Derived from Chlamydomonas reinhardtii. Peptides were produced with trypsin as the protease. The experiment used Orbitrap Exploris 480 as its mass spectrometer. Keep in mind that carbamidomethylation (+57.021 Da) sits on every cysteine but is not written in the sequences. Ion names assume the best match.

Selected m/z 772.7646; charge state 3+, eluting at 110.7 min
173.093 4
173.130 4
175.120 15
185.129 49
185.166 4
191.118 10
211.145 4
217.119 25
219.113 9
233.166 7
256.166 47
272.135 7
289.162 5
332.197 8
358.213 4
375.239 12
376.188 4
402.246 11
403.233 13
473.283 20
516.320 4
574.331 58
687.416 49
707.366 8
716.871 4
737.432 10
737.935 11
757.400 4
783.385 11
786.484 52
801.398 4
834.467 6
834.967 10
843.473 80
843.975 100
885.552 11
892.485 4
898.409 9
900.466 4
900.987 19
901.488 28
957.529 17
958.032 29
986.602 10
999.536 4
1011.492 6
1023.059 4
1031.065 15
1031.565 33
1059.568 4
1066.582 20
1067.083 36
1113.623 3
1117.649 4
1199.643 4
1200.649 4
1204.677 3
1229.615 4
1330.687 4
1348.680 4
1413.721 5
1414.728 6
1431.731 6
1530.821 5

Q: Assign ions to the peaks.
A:
y1 +R	175.120
y2 +N	289.162
y3 +L	402.246
y4 +A	473.283
y5 +T	574.331
y6 +L	687.416
y7 +V	786.484
y8 +V	885.552
y9 +T	986.602
y10 +M	1117.649
y11 +S	1204.677
y13^2+ +RL	737.432
y15^2+ +PD	843.473
y16^2+ +D	900.987
y17^2+ +I	957.529
y18^2+ +F	1031.065
y19^2+ +A	1066.582
b2 +AL	185.129
b3 +A	256.166
b4 +F	403.233
b5 +I	516.320
b9	999.536
b11 +LS	1199.643
b12 +M	1330.687
b13 +T	1431.731
b18^2+	958.032
y2-NH3	272.135
y15-H2O^2+	834.467
y15-NH3^2+	834.967
b13-H2O	1413.721
b13-H2O^2+	707.366
a4	375.239
int(TA)	173.093
int(AF-CO)	191.118
int(AF)	219.113
int(LAF)	332.197
int(FID)	376.188
y13^2+ 13C	737.935
y15^2+ 13C	843.975
y16^2+ 13C	901.488
y18^2+ 13C	1031.565
y19^2+ 13C	1067.083
b11 13C	1200.649
b13-H2O 13C	1414.728

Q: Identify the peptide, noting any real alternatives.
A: ALAFIDPDRLSMTVVLTALNR, 0.99

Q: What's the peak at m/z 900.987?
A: m/z 900.987 corresponds to y16^2+, i.e. the last 16 residues (DPDRLSMTVVLTALNR), charge 2+.

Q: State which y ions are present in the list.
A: y1, y2, y3, y4, y5, y6, y7, y8, y9, y10, y11, y13, y15, y16, y17, y18 and y19.